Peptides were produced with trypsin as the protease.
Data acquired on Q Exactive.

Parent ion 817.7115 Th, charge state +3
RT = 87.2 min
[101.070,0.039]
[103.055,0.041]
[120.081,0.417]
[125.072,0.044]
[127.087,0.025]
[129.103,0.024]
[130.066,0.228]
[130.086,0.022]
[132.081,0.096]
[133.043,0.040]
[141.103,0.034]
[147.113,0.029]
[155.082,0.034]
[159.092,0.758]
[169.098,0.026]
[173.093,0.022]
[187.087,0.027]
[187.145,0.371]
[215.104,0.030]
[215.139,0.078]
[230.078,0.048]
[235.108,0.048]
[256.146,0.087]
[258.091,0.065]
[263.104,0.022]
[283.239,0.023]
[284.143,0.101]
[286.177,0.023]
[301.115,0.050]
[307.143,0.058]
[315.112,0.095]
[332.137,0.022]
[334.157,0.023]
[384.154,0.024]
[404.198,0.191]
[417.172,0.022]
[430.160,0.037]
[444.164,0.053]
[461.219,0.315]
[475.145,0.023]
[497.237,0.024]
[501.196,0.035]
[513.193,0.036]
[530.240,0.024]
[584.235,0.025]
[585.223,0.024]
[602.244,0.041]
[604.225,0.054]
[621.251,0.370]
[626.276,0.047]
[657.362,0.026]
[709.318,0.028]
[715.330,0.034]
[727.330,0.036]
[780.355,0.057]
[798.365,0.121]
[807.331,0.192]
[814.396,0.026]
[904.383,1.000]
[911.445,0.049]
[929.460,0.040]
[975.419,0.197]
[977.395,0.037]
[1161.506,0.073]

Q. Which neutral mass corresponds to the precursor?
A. By the relation M = (m/z − 1.00728) × 3, M is 2450.113 Da.

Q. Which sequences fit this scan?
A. {"TINDAETALVDFWAPWC(cam)GPC(cam)K": "firm"}

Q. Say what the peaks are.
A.
ion	m/z
F immonium	120.08
int GP-CO	127.09
y1-H2O	129.10
y1-NH3	130.09
C(cam) immonium	133.04
int AP-CO	141.10
y1	147.11
int GP	155.08
W immonium	159.09
int AP	169.10
int TA	173.09
a2	187.15
int VD	215.10
b2	215.14
int ND	230.08
int DF-CO	235.11
int PC(cam)	258.09
int DF	263.10
int TAL	286.18
int NDA	301.12
y2	307.14
int C(cam)GP	315.11
int FW	334.16
y3	404.20
int NDAE	430.16
y4	461.22
int C(cam)GPC(cam)	475.15
b5-H2O	497.24
int PWC(cam)G	501.20
y5-NH3	604.23
y5	621.25
b6-H2O	626.28
b7-H2O	727.33
b8-H2O	798.37
y6	807.33
y7	904.38
b9-H2O	911.45
b9	929.46
y8	975.42
y9	1161.51

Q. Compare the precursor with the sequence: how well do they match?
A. The m/z calculates to 817.7084, so the error is +3.7 ppm.

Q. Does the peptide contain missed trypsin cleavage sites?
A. Count: 0.

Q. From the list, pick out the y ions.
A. y1, y2, y3, y4, y5, y6, y7, y8 and y9.

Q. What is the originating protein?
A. Thioredoxin (HMPREF9195_01176, A0AA87NT29, Treponema medium), residues 14 to 34.